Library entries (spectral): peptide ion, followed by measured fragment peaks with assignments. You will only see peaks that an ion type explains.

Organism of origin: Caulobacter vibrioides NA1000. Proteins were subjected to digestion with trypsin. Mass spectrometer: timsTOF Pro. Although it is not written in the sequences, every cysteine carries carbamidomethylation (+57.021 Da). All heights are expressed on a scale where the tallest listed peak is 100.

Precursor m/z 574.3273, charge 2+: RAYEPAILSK
216.1327 (3) = y2-H2O
347.2245 (8) = y3
520.2515 (3) = b4
660.3457 (5) = a6
671.3112 (2) = b6-NH3
688.3409 (17) = b6
773.4244 (7) = a7
784.4054 (2) = b7-NH3
801.4244 (22) = b7
914.5090 (9) = b8
1001.5435 (2) = b9
1147.6492 (100) = p
How sure: 99%

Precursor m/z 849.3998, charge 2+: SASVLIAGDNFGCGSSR
228.0957 (4) = b3-H2O
246.1089 (9) = b3
300.1889 (5) = internal-SVL
317.1805 (3) = a4
327.1655 (35) = b4-H2O
345.1772 (23) = b4
371.2264 (8) = internal-ASVL
406.2031 (6) = y4
413.2764 (4) = internal-SVLI
430.2670 (18) = a5
440.2506 (43) = b5-H2O
458.2616 (66) = b5
543.3511 (6) = a6
553.3364 (31) = b6-H2O
566.2324 (10) = y5
571.3450 (39) = b6
614.3848 (5) = a7
623.2562 (26) = y6
624.3704 (18) = b7-H2O
642.3843 (21) = b7
681.3945 (3) = b8-H2O
699.3997 (5) = b8
770.3222 (13) = y7
884.3716 (9) = y8
999.3944 (20) = y9
1039.3945 (5) = y10-NH3
1056.4146 (96) = y10
1109.4373 (3) = y11-H2O
1127.4523 (100) = y11
1240.5391 (49) = y12
1353.6240 (28) = y13
1521.6953 (4) = y15-H2O
1539.7148 (3) = y15
1697.7861 (47) = p
How sure: 99%

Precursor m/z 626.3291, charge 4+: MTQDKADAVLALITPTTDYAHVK
315.1647 (5) = internal-DKA
383.2383 (10) = y3
395.6694 (6) = b7²⁺
408.2072 (7) = y7-H2O²⁺
454.2791 (7) = y4
467.7399 (8) = y8²⁺
487.1945 (6) = internal-DYAH
537.2704 (29) = b10²⁺
557.7814 (5) = y10-H2O²⁺
572.7803 (14) = b11²⁺
617.3383 (43) = y5
657.3049 (8) = b6-H2O
675.3054 (6) = b6
790.3506 (8) = b7
833.4241 (31) = y7
861.3691 (36) = b8
916.4459 (5) = y8-H2O
960.4388 (18) = b9
1031.5125 (100) = y9
1132.5692 (47) = y10
How sure: 99%

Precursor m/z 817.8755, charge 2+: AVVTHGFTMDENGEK
371.2229 (1) = b4
480.2938 (2) = a5
508.2896 (1) = b5
565.3121 (1) = b6
576.2657 (3) = y5
632.7647 (6) = y11²⁺
683.2977 (2) = y12²⁺
923.3732 (3) = y8
1070.4473 (2) = y9
1127.4750 (1) = y10
1365.5737 (1) = y12
1464.6375 (9) = y13
1634.7419 (100) = p
How sure: 99%

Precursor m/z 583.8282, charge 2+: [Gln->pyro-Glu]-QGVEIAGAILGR
229.1171 (4) = internal-VE
240.1364 (7) = a3
268.1271 (8) = b3
328.2007 (2) = y3-NH3
345.2251 (10) = y3
369.1756 (5) = a4
397.1710 (37) = b4
458.3077 (9) = y4
482.2607 (9) = a5
492.2495 (1) = b5-H2O
510.2568 (15) = b5
529.3417 (9) = y5
563.2787 (2) = b6-H2O
581.2922 (5) = b6
586.3650 (70) = y6
638.3223 (2) = b7
657.4046 (100) = y7
709.3513 (2) = b8
770.4903 (16) = y8
881.5259 (2) = y9-H2O
899.5238 (4) = y9
How sure: 99%